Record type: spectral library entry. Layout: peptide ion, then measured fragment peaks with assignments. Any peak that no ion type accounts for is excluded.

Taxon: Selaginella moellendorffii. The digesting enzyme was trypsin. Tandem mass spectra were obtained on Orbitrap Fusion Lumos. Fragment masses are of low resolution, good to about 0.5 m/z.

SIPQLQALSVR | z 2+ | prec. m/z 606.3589
<pre>
361.4/2 y_3
506.6/100 y_9^2
597.6/3 prec-H2O^2
833.7/1 b_8-H2O
851.7/3 b_8
852.8/1 b_8 iso1
938.7/1 b_9
1011.8/6 y_9
1012.9/3 y_9 iso1
1037.7/1 b_10
</pre>
Confidence in the match: 99%